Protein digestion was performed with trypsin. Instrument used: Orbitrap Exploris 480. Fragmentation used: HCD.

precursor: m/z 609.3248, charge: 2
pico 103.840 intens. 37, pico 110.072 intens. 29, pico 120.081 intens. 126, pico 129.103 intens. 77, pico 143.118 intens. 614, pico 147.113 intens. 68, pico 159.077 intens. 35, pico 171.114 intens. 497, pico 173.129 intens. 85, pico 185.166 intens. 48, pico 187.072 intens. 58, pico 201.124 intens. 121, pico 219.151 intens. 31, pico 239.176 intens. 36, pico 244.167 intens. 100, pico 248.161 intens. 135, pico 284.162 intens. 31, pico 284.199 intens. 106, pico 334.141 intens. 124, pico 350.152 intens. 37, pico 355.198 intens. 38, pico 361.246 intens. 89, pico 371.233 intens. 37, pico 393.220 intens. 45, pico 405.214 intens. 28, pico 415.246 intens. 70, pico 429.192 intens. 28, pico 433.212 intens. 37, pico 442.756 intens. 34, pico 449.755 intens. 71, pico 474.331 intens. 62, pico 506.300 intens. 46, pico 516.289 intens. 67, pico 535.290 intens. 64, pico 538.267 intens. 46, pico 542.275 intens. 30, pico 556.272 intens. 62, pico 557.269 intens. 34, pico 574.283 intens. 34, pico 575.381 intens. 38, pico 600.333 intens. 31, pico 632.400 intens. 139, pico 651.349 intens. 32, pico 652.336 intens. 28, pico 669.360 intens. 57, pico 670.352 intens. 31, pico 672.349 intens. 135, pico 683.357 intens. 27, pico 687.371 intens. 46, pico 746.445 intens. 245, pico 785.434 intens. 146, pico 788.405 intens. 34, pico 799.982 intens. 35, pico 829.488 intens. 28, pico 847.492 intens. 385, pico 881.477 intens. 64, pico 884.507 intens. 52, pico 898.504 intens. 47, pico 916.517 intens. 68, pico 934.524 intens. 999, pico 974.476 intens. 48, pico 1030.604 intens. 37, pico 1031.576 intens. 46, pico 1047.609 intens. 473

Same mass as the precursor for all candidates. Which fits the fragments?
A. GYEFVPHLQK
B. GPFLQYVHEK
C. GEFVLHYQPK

Select C (GEFVLHYQPK). Matching the b and y ions to the spectrum gives 1 for A, 1 for B and 15 for C.

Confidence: 99%
Fragment annotation: y6 at 785.434 | y5 at 672.349 | immonium F at 120.081 | b3 at 334.141 | y2 at 244.167 | y1-H2O at 129.103 | y1 at 147.113 | y8 2+ at 516.289 | y4 at 535.290 | b2 at 187.072 | y7 at 884.507 | b8 at 974.476 | y8 at 1031.576 | y6 2+ at 393.220 | y3-NH3 at 355.198 | b4 at 433.212 | a2 at 159.077 | y7 2+ at 442.756 | immonium H at 110.072 | a4 at 405.214 | b6 at 683.357
Likely also present: AVISTNGTLITK (2+), giving b2 at 171.114 | y2 at 248.161 | b3 at 284.199 | y3 at 361.246 | b4 at 371.233 | y4 at 474.331 | y5 at 575.381 | y6 at 632.400 | y7 at 746.445 | y8 at 847.492 | y9 at 934.524 | y10 at 1047.609